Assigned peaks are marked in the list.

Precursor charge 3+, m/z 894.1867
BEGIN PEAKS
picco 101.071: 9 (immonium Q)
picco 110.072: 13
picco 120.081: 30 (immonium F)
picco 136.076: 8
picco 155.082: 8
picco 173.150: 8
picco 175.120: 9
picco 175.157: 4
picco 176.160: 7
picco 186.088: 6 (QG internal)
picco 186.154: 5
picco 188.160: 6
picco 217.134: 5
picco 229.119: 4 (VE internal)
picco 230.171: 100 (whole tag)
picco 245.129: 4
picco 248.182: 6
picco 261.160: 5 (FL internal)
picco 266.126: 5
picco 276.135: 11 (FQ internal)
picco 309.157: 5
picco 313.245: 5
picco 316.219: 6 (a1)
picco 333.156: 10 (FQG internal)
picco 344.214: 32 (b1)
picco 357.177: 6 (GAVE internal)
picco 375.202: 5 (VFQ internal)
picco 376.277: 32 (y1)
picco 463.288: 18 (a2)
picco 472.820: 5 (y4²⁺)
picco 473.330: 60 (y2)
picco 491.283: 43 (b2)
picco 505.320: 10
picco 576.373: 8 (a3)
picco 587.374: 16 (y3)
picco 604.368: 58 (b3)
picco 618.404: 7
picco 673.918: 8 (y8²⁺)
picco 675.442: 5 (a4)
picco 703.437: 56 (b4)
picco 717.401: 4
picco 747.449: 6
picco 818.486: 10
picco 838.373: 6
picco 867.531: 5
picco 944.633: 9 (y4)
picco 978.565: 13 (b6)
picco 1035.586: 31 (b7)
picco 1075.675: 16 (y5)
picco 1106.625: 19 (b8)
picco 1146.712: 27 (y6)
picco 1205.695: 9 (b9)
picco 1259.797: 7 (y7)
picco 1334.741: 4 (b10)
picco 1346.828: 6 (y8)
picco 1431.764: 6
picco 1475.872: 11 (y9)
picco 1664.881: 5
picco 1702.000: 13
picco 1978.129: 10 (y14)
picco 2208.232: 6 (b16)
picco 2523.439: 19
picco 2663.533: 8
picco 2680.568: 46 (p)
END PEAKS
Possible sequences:
1. [TMT6plex]-NFLVFQGAVESIAMK[TMT6plex]NPK[TMT6plex] (confident, 99%)
Elemental formula: C115[13C]12H205N26[15N]3O31S
Theoretical neutral mass: 2679.5391 Da
Error: -0.3 ppm
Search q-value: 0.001
Precursor neutral mass: 2679.538 Da
Stretches of unproven order: F5-Q6

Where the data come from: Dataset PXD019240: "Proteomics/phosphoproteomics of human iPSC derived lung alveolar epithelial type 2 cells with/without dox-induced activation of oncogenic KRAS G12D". The sample is from Homo sapiens. The sample: strain: iPSC line with NKX2-1 GFP and SFTPC tdTomato reporters; material: iPSC-derived alveolar epithelial type 2 cells; genotype: doxycycline-inducible KRAS G12D in AAVS1; extract: whole proteome; tmt mix: doxycycline vs vehicle. Protein cleavage by trypsin. Tandem mass spectra were obtained on Q Exactive HF-X. The software merged each recognised isotope cluster into one peak at charge 1.